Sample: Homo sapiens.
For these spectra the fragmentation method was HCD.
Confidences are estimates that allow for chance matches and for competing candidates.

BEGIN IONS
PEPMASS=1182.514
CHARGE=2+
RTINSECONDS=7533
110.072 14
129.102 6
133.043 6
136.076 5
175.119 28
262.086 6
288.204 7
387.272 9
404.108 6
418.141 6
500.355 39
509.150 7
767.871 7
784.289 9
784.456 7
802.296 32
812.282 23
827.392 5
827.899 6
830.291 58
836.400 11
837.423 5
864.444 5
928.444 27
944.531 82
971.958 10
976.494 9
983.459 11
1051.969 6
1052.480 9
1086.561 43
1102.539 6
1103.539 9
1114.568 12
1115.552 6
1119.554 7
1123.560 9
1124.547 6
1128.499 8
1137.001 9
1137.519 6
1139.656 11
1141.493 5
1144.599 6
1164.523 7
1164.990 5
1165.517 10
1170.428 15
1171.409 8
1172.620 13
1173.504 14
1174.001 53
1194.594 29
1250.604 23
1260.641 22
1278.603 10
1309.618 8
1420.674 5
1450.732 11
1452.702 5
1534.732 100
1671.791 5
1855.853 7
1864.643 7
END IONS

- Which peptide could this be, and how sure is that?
  C(cam)TC(cam)SPSHPQDAFC(cam)NSDIVIR
ID confidence: 99%

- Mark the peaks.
  110.072: immonium H
133.043: a1
175.119: y1
262.086: b2
288.204: y2
387.272: y3
404.108: b3-H2O
500.355: y4
509.150: b4
767.871: y13^2
802.296: a7
812.282: b7-H2O
827.392: y14-H2O^2
827.899: y14-H2O^2 iso1
830.291: b7
836.400: y14^2
928.444: y16^2
971.958: y17^2
976.494: y8
1051.969: y18^2
1123.560: y9
1170.428: b10
1173.504: p-H2O^2
1174.001: p-NH3^2
1194.594: y10
1309.618: y11
1534.732: y13
1671.791: y14